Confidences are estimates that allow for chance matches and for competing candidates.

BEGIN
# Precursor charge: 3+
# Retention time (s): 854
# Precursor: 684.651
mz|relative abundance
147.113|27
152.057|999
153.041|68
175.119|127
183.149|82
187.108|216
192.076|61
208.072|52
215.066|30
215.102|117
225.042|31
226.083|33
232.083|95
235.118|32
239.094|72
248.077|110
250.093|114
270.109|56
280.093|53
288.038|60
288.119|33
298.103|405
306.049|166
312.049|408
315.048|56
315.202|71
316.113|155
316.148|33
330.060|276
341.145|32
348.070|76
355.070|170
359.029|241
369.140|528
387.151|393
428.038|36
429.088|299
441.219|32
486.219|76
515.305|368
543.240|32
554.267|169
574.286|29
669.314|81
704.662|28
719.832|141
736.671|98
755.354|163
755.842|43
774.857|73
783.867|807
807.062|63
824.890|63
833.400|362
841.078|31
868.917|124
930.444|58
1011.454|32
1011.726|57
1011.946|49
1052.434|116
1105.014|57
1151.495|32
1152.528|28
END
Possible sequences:
1. (fo)-ADTAVGATTEPEHGGDPSRR | probable, 90%
PTMs: formylation on the N-terminus | Protein match: Ubiquinol-cytochrome c reductase iron-sulfur subunit (CCNA_00505, A0A0H3C5K1) | Species: Caulobacter vibrioides | Order not shown by the fragments: A1-D2, T9-E10, P11-E12, H13-D16, P17-R19
Explained peaks:
  175.119 y1
  215.066 b2
  270.109 int. GDP
  288.119 a3
  298.103 b3-18
  316.113 b3
  369.140 b4-18
  387.151 b4
  441.219 y8^2
  486.219 b5
  515.305 y4
  543.240 b6
  554.267 y10^2
  669.314 y12^2
  719.832 y13^2
  755.354 y14^2
  774.857 y15-18^2
  783.867 y15^2
  824.890 y16-17^2
  833.400 y16^2
  868.917 y17^2

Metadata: Derived from Caulobacter vibrioides NA1000. Sample details: strain: NA1000; material: cells; genotype: wild type; time: exponential phase; medium: PYE; extract: SCX fraction, IMAC phosphopeptide enrichment. Digestion enzyme: trypsin. Recorded with HCD fragmentation (instrument: Q Exactive).